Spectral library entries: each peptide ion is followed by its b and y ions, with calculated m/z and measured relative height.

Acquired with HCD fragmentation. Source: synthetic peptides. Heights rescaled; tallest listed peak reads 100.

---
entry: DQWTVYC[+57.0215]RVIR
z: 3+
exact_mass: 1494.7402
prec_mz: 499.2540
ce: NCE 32
msms:
- mz: 175.119
  y: 9
  ion: "y1"
- mz: 244.093
  y: 16
  ion: "b2"
- mz: 352.205
  y: 2
  ion: "y5++"
- mz: 387.271
  y: 1
  ion: "y3"
- mz: 433.737
  y: 13
  ion: "y6++"
- mz: 483.271
  y: 18
  ion: "y7++"
- mz: 533.795
  y: 63
  ion: "y8++"
- mz: 626.835
  y: 100
  ion: "y9++"

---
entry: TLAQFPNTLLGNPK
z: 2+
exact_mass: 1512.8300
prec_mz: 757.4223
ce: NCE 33
msms:
- mz: 147.113
  y: 2
  ion: "y1"
- mz: 215.139
  y: 52
  ion: "b2"
- mz: 244.166
  y: 14
  ion: "y2"
- mz: 286.176
  y: 16
  ion: "b3"
- mz: 358.208
  y: 5
  ion: "y3"
- mz: 414.235
  y: 12
  ion: "b4"
- mz: 415.230
  y: 20
  ion: "y4"
- mz: 477.274
  y: 10
  ion: "y9++"
- mz: 528.314
  y: 14
  ion: "y5"
- mz: 550.809
  y: 9
  ion: "y10++"
- mz: 561.303
  y: 7
  ion: "b5"
- mz: 641.398
  y: 6
  ion: "y6"
- mz: 742.446
  y: 6
  ion: "y7"
- mz: 856.489
  y: 7
  ion: "y8"
- mz: 953.541
  y: 100
  ion: "y9"
- mz: 1100.610
  y: 32
  ion: "y10"
- mz: 1228.668
  y: 6
  ion: "y11"
- mz: 1299.706
  y: 11
  ion: "y12"

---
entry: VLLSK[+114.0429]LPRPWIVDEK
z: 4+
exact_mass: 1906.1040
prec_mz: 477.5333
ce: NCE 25
msms:
- mz: 147.113
  y: 5
  ion: "y1"
- mz: 213.160
  y: 35
  ion: "b2"
- mz: 245.629
  y: 3
  ion: "y4++"
- mz: 276.155
  y: 23
  ion: "y2"
- mz: 326.244
  y: 4
  ion: "b3"
- mz: 384.753
  y: 4
  ion: "b6++"
- mz: 391.182
  y: 12
  ion: "y3"
- mz: 490.251
  y: 27
  ion: "y4"
- mz: 498.952
  y: 4
  ion: "y11+++"
- mz: 527.963
  y: 10
  ion: "y12+++"
- mz: 565.658
  y: 48
  ion: "y13+++"
- mz: 570.314
  y: 100
  ion: "y9++"
- mz: 603.352
  y: 16
  ion: "y14+++"
- mz: 626.856
  y: 13
  ion: "y10++"
- mz: 652.896
  y: 10
  ion: "b10++"
- mz: 655.414
  y: 5
  ion: "b5"
- mz: 709.438
  y: 4
  ion: "b11++"
- mz: 747.925
  y: 8
  ion: "y11++"
- mz: 791.441
  y: 27
  ion: "y12++"
- mz: 847.983
  y: 2
  ion: "y13++"
- mz: 886.467
  y: 3
  ion: "y7"

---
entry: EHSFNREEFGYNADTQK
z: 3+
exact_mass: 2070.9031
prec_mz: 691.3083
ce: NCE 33
msms:
- mz: 147.113
  y: 29
  ion: "y1"
- mz: 267.109
  y: 95
  ion: "b2"
- mz: 275.171
  y: 13
  ion: "y2"
- mz: 354.141
  y: 11
  ion: "b3"
- mz: 376.219
  y: 44
  ion: "y3"
- mz: 386.180
  y: 1
  ion: "b6++"
- mz: 450.702
  y: 2
  ion: "b7++"
- mz: 491.246
  y: 15
  ion: "y4"
- mz: 515.223
  y: 8
  ion: "b8++"
- mz: 562.283
  y: 17
  ion: "y5"
- mz: 588.757
  y: 4
  ion: "b9++"
- mz: 617.268
  y: 11
  ion: "b10++"
- mz: 676.326
  y: 32
  ion: "y6"
- mz: 698.799
  y: 8
  ion: "b11++"
- mz: 729.336
  y: 4
  ion: "y12++"
- mz: 755.821
  y: 11
  ion: "b12++"
- mz: 786.358
  y: 15
  ion: "y13++"
- mz: 791.339
  y: 4
  ion: "b13++"
- mz: 839.389
  y: 11
  ion: "y7"
- mz: 848.853
  y: 6
  ion: "b14++"
- mz: 859.892
  y: 27
  ion: "y14++"
- mz: 896.411
  y: 26
  ion: "y8"
- mz: 899.377
  y: 3
  ion: "b15++"
- mz: 900.396
  y: 3
  ion: "b7"
- mz: 903.408
  y: 100
  ion: "y15++"
- mz: 1029.438
  y: 8
  ion: "b8"
- mz: 1043.479
  y: 13
  ion: "y9"
- mz: 1172.522
  y: 3
  ion: "y10"
- mz: 1176.507
  y: 3
  ion: "b9"
- mz: 1233.528
  y: 4
  ion: "b10"
- mz: 1396.592
  y: 1
  ion: "b11"

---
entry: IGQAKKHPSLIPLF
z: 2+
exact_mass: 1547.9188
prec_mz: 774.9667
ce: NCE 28
msms:
- mz: 166.086
  y: 5
  ion: "y1"
- mz: 171.113
  y: 1
  ion: "b2"
- mz: 279.170
  y: 8
  ion: "y2"
- mz: 299.171
  y: 5
  ion: "b3"
- mz: 370.208
  y: 3
  ion: "b4"
- mz: 376.223
  y: 100
  ion: "y3"
- mz: 489.307
  y: 6
  ion: "y4"
- mz: 498.303
  y: 2
  ion: "b5"
- mz: 530.817
  y: 12
  ion: "b10++"
- mz: 587.359
  y: 66
  ion: "b11++"
- mz: 625.885
  y: 2
  ion: "y11++"
- mz: 626.398
  y: 6
  ion: "b6"
- mz: 635.885
  y: 23
  ion: "b12++"
- mz: 692.427
  y: 37
  ion: "b13++"
- mz: 718.425
  y: 3
  ion: "y13++"
- mz: 763.457
  y: 6
  ion: "b7"
- mz: 786.476
  y: 6
  ion: "y7"
- mz: 923.535
  y: 3
  ion: "y8"
- mz: 947.542
  y: 2
  ion: "b9"
- mz: 1051.630
  y: 4
  ion: "y9"
- mz: 1060.626
  y: 9
  ion: "b10"
- mz: 1173.710
  y: 92
  ion: "b11"
- mz: 1179.725
  y: 2
  ion: "y10"
- mz: 1250.762
  y: 1
  ion: "y11"

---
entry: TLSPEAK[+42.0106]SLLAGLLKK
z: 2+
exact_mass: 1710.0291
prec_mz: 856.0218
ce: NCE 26
msms:
- mz: 147.113
  y: 2
  ion: "y1"
- mz: 215.139
  y: 8
  ion: "b2"
- mz: 275.208
  y: 3
  ion: "y2"
- mz: 302.171
  y: 7
  ion: "b3"
- mz: 388.292
  y: 3
  ion: "y3"
- mz: 528.266
  y: 1
  ion: "b5"
- mz: 558.397
  y: 5
  ion: "y5"
- mz: 592.392
  y: 3
  ion: "y11++"
- mz: 599.304
  y: 4
  ion: "b6"
- mz: 629.434
  y: 7
  ion: "y6"
- mz: 705.440
  y: 100
  ion: "y13++"
- mz: 742.519
  y: 4
  ion: "y7"
- mz: 748.956
  y: 77
  ion: "y14++"
- mz: 769.409
  y: 2
  ion: "b7"
- mz: 805.498
  y: 1
  ion: "y15++"
- mz: 942.635
  y: 12
  ion: "y9"
- mz: 969.525
  y: 1
  ion: "b9"
- mz: 1112.740
  y: 7
  ion: "y10"
- mz: 1183.777
  y: 7
  ion: "y11"
- mz: 1312.820
  y: 3
  ion: "y12"
- mz: 1323.752
  y: 1
  ion: "b13"
- mz: 1409.873
  y: 12
  ion: "y13"
- mz: 1496.905
  y: 6
  ion: "y14"